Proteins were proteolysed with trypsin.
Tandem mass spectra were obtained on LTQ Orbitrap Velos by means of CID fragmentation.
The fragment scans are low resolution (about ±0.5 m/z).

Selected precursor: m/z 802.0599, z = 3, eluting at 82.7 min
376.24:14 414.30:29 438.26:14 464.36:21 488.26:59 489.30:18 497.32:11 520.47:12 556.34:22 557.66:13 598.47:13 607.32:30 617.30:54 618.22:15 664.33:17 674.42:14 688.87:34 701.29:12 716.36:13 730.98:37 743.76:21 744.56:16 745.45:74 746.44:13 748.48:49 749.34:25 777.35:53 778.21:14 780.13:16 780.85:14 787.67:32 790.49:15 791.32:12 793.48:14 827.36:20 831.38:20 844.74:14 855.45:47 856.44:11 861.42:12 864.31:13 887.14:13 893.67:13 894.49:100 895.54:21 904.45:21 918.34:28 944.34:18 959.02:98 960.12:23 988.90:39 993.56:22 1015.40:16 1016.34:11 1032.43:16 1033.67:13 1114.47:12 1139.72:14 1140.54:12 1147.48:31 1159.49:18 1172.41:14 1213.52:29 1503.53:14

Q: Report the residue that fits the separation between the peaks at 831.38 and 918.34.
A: Observed difference: 86.96. Matching residue: serine (S). Residue mass: 87.03.

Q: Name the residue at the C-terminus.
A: Arginine (R)

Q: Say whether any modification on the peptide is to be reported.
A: Yes, the peptide is modified: a TMT 6/10/11-plex tag on the N-terminus and N-ethylmaleimide on C10.

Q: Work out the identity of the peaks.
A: b2+ at 414.30, y4+ at 488.26, y4+ isotope at 489.30, b4+ at 598.47, y5+ at 617.30, y5+ isotope at 618.22, y6+ at 716.36, b11++ at 743.76, b5+ at 745.45, b5+ isotope at 746.44, b12++ at 787.67, y7+ at 831.38, b14++ at 894.49, y8+ at 918.34, b15++ at 959.02, b9+ at 1159.49

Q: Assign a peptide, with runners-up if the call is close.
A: [TMT6plex]-ALPSFPTSEC[Nethylmaleimide]VSDVEPDTR (prob. 99%)

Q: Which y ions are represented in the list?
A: y4, y5, y6, y7 and y8.